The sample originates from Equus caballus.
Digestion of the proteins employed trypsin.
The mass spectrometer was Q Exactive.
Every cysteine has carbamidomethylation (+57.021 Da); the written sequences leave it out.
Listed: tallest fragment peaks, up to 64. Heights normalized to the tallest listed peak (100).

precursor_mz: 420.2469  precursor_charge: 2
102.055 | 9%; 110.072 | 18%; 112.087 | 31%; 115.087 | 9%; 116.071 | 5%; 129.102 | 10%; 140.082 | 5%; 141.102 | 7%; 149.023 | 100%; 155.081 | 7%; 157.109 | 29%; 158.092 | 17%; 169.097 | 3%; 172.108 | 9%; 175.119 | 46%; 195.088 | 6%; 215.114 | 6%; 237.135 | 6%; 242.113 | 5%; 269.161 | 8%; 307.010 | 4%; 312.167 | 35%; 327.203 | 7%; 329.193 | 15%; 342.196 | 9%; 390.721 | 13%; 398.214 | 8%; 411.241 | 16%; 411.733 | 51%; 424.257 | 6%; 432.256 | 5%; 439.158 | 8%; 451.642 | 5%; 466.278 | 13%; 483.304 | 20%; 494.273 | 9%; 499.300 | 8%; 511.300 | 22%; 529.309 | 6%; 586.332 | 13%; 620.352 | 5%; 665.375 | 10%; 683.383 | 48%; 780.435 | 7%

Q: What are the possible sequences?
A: RPSGIPGR
Confidence in the match: 99%

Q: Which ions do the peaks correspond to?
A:
112.087 → imm R-NH3
155.081 → internal PG
157.109 → y1-H2O
158.092 → y1-NH3
175.119 → y1
215.114 → y2-NH3
237.135 → b2-NH3
242.113 → internal PSG
312.167 → y3-NH3
329.193 → y3
342.196 → y7++
398.214 → b4
411.241 → parent-H2O++
411.733 → parent-NH3++
483.304 → a5
494.273 → b5-NH3
499.300 → y5
511.300 → b5
586.332 → y6
665.375 → b7
683.383 → y7

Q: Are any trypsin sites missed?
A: Zero.

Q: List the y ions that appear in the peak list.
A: y1, y3, y5, y6 and y7.